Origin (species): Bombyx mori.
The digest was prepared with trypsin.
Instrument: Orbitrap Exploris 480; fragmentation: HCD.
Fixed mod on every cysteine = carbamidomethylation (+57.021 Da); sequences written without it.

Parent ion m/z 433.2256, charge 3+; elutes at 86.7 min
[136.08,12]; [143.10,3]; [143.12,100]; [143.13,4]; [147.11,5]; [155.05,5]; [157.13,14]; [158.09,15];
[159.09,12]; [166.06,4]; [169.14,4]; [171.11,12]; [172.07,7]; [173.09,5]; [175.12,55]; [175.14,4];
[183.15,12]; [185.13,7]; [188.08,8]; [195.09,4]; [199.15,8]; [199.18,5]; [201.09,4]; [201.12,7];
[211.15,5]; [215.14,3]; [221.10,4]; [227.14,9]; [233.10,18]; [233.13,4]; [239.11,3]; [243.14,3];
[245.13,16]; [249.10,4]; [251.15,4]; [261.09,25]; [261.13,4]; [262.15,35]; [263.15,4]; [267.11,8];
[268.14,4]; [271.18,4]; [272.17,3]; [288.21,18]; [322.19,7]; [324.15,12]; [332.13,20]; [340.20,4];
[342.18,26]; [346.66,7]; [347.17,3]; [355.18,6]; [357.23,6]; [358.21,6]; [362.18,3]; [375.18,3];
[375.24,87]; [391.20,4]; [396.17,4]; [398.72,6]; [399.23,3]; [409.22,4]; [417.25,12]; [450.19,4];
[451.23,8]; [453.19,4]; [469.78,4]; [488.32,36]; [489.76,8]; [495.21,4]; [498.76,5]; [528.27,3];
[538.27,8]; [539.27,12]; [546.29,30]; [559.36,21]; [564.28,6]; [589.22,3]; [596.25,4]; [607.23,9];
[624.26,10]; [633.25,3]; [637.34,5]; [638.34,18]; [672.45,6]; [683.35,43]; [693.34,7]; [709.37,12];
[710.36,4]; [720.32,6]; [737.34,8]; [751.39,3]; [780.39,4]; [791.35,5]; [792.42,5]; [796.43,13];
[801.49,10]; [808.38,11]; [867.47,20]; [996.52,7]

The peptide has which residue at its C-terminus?
R = arginine.

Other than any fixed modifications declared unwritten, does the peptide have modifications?
No reportable modification.

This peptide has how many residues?
Residue count: 11.

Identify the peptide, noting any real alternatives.
GLMEALHEELR - near certain

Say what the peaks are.
143.12 a2
175.12 y1
683.35 y5
546.29 y4
342.18 y5 2+
332.13 internal-MEA
867.47 y7
288.21 y2
158.09 y1-NH3
796.43 y6
417.25 y3
171.11 b2
489.76 y8-H2O 2+
451.23 internal-EALH
322.19 internal-ALH
996.52 y8
398.72 y6 2+
564.28 y9 2+
498.76 y8 2+
271.18 y2-NH3
528.27 y4-H2O

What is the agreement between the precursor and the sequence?
The calculated value is m/z 433.2238, and the resulting error is +4.1 ppm.

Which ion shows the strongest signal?
That's a2 at m/z 143.12, in other words the first 2 residues (GL), charge 1+, minus CO.

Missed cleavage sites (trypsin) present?
Zero missed sites.